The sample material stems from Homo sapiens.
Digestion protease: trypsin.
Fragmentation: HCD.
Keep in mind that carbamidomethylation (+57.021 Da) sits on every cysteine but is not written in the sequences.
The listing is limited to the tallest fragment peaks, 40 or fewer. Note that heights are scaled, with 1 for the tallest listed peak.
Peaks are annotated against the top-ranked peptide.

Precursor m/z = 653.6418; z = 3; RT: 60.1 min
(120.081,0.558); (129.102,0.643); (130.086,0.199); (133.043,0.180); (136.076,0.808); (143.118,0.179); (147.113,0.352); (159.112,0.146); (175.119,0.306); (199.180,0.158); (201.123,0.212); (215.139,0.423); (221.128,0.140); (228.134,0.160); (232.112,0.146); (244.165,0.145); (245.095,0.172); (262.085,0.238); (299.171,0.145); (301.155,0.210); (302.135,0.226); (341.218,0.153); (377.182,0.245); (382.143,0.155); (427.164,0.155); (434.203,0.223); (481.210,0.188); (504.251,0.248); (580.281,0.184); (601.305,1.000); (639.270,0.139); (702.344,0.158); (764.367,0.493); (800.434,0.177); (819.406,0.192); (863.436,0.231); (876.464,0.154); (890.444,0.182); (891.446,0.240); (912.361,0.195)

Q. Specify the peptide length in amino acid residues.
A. The peptide has 18 residues.

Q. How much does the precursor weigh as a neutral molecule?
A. From (m/z − 1.00728) × 3 we get 1957.904 Da.

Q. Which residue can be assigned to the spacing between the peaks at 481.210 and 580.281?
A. They sit 99.071 apart, and that matches valine (V) (residue mass 99.068).

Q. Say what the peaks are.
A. y1 +R = 175.119, y5 = 504.251, y6 +P = 601.305, y6++ = 301.155, y7 +Y = 764.367, y8 +V = 863.436, b3 +YAM[+15.9949] = 382.143, b4 +V = 481.210, b5 +V = 580.281, b8 +CGD = 912.361, Imm-C(cam) = 133.043, Imm-Y = 136.076

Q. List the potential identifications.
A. {"YAM[+15.9949]VVCGDIAVYPSGNAR": "high"}

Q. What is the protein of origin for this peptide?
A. Hydroxymethylglutaryl-CoA synthase, mitochondrial (HMGCS2, P54868), residues 189 to 206.